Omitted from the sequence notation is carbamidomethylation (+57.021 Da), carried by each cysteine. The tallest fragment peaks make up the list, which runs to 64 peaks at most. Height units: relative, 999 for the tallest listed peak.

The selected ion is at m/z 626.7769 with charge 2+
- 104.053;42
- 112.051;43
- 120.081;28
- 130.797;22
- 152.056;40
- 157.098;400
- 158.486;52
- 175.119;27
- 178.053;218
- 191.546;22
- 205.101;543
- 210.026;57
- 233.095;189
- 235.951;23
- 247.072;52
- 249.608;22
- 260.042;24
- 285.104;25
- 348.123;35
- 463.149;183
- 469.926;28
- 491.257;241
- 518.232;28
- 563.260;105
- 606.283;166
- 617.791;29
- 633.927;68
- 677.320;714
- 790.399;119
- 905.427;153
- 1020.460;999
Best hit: TMDDIADSTQR - secure
Calculated monoisotopic mass: 1251.5401 Da | Mass error: -0.7 ppm | Share of listed intensity explained: 73% | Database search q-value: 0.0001 | Protein: Aerotaxis receptor (aer, P50466) | Protein positions: 340-350 | Protein's organism: Escherichia coli | Order not fixed by the main ion series: T1-M2, S8-Q10
Annotation:
- 175.119: y1
- 491.257: y4
- 606.283: y5
- 677.320: y6
- 790.399: y7
- 905.427: y8
- 1020.460: y9
- 233.095: b2
- 348.123: b3
- 463.149: b4
- 205.101: a2
- 104.053: immonium M

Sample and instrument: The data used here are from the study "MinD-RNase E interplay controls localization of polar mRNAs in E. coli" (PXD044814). The biological material was derived from Escherichia coli. Sample conditions: strain: chi1488 (minicell-producing); material: minicells (cell poles); extract: anti-GFP pull-down of MS2-GFP-bound RNA, on-bead tryptic digest. The protein sample was treated with trypsin for digestion. MS instrument: Q Exactive Plus. Peaks come from MaxQuant's processed lists, in which most multiply charged fragments are given as 1+.